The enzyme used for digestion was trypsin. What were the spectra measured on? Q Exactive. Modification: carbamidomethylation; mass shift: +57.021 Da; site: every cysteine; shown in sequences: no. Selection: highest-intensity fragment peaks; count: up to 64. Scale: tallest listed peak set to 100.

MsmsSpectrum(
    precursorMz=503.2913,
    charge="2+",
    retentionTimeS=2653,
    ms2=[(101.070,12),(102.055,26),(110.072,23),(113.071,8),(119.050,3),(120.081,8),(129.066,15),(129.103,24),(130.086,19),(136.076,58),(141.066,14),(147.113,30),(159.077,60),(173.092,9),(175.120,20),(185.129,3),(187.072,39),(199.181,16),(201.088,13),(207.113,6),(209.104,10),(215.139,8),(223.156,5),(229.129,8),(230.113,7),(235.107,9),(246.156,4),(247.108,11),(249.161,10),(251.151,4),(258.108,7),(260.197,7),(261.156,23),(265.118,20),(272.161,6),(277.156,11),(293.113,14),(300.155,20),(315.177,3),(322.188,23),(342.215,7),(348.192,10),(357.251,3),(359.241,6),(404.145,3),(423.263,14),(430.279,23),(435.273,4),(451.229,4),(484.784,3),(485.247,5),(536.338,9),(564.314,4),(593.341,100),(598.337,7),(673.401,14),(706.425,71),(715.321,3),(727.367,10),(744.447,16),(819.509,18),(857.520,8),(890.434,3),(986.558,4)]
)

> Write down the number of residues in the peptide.
9 residues.

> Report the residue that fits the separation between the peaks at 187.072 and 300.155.
That is a gap of 113.083, so it matches leucine or isoleucine (L/I) (residue mass 113.084).

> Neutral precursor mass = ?
M = (m/z − 1.00728) × 2 = 1004.568 Da.

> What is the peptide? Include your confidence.
- GEIIYALAR 0.99

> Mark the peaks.
| m/z | ion |
|---|---|
| 102.06 | E immonium |
| 136.08 | Y immonium |
| 159.08 | a2 |
| 175.12 | y1 |
| 185.13 | AL internal |
| 187.07 | b2 |
| 207.11 | YA-CO internal |
| 229.13 | y2-NH3 |
| 235.11 | YA internal |
| 246.16 | y2 |
| 249.16 | IY-CO internal |
| 272.16 | a3 |
| 277.16 | IY internal |
| 300.16 | b3 |
| 342.22 | y3-NH3 |
| 348.19 | IYA internal |
| 359.24 | y3 |
| 430.28 | y4 |
| 593.34 | y5 |
| 706.43 | y6 |
| 819.51 | y7 |
Another precursor seems to contribute: TGAEYEIAHIYIK, 3+, precursor 503.27. Ions: y1 147.11, b3 230.11, y2 260.20, y3 423.26, y5 673.40, y6 744.45, y7 857.52